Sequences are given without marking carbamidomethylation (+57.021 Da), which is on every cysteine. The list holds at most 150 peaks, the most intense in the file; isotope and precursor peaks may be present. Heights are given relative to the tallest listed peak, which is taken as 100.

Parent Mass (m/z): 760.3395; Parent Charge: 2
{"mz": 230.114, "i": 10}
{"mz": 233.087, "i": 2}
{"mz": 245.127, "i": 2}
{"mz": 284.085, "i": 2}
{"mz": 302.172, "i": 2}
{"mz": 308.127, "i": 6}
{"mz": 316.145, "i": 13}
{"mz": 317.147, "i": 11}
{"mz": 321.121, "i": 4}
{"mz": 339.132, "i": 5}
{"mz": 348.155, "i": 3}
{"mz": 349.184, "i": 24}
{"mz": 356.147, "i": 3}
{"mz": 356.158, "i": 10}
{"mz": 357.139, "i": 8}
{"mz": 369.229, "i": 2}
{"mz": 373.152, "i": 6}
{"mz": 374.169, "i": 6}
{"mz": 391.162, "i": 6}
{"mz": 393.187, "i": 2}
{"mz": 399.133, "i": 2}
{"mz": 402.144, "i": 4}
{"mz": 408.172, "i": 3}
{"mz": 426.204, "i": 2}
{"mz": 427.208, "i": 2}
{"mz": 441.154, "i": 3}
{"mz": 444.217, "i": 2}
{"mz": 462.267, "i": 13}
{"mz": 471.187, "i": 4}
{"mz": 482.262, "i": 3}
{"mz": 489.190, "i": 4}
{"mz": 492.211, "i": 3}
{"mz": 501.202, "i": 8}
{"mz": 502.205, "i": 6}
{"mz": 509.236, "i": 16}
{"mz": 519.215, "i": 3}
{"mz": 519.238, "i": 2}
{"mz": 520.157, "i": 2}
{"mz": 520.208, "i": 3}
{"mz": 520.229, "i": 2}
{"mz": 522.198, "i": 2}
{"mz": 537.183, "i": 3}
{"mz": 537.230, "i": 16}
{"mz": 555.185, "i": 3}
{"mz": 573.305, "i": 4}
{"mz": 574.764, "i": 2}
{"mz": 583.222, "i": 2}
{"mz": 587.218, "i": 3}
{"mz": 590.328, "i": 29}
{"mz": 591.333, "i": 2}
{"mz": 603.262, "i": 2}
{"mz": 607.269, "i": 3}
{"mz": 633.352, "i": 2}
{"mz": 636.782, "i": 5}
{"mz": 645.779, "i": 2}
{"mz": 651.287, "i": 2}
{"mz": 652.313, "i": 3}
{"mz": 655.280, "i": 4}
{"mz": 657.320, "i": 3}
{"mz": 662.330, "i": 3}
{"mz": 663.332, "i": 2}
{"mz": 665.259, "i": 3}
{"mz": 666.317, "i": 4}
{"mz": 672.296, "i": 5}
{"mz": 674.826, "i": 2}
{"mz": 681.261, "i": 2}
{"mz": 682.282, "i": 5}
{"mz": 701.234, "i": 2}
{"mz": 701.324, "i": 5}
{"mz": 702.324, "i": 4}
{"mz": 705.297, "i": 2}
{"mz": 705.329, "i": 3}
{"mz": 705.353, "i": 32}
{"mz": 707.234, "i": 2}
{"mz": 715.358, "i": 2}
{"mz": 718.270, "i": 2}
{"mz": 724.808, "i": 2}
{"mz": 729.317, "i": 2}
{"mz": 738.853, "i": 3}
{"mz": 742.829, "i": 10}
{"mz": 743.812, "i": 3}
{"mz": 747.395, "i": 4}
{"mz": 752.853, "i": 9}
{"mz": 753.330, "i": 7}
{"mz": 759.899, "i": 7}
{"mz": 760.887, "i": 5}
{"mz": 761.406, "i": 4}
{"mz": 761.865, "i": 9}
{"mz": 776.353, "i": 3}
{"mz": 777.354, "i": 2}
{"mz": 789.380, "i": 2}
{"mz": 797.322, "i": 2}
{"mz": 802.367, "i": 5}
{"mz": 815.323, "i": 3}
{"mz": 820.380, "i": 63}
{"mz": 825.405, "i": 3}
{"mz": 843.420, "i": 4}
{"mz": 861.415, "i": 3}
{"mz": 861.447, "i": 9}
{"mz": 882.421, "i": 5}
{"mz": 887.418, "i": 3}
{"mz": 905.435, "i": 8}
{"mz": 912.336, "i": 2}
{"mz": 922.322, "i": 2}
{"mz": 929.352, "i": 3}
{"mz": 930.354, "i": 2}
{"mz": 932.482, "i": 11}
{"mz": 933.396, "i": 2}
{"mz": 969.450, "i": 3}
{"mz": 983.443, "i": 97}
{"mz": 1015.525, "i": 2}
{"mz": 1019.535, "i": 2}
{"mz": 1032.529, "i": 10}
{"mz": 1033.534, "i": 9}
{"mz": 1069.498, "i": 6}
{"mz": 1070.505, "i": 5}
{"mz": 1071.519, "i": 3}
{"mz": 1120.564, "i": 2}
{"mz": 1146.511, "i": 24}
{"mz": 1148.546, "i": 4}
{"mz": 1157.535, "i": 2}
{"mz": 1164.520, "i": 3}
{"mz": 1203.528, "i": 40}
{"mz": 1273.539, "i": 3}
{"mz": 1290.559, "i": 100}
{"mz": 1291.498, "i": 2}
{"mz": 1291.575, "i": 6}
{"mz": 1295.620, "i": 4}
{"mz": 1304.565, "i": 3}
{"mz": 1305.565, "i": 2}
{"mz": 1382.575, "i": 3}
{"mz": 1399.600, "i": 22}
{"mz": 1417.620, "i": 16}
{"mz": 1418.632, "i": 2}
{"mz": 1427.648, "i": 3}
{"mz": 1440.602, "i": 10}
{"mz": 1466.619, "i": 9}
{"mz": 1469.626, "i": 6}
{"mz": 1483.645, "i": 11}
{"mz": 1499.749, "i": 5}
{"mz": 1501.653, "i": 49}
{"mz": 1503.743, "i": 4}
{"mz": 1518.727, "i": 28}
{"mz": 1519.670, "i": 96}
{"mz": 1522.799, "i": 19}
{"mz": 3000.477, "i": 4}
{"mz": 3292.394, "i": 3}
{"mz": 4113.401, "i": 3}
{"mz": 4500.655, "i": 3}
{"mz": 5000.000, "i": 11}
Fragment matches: 349.184 (y(3)), 462.267 (y(4)), 590.328 (y(5)), 705.353 (y(6)), 820.380 (y(7)), 983.443 (y(8)), 1146.511 (y(9)), 1203.528 (y(10)), 1290.559 (y(11)), 645.779 (y(11)++), 230.114 (b(2)), 374.169 (b(4)), 537.230 (b(5)), 815.323 (b(7)), 245.127 (y(2)-NH3), 573.305 (y(5)-NH3), 802.367 (y(7)-H2O), 1273.539 (y(11)-NH3), 636.782 (y(11)-H2O++), 356.158 (b(4)-H2O), 357.139 (b(4)-NH3), 519.215 (b(5)-H2O), 520.208 (b(5)-NH3), 682.282 (b(6)-H2O), 912.336 (b(8)-H2O), 509.236 (a(5)), 1519.670 (precursor), 308.127 (SGY internal), 471.187 (SGYY internal), 591.333 (y(5) M+1)
Suggested sequence: TQSGYYDDQLSSR
Conf.: very high
Runners-up: none in contention
Chemical formula: C63H94N18O26
Monoisotopic mass: 1518.6587 Da
Precursor error: +3.8 ppm
Explained intensity: 52%
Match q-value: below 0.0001

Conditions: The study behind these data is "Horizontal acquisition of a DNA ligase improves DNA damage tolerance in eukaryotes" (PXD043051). The sample was prepared from Adineta vaga. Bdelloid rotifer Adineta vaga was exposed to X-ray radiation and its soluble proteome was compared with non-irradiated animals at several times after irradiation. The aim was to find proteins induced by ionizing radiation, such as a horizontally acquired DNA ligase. Conditions of this sample: material: whole animal soluble protein extract. Proteolytic enzyme: trypsin. Instrument used: timsTOF Pro.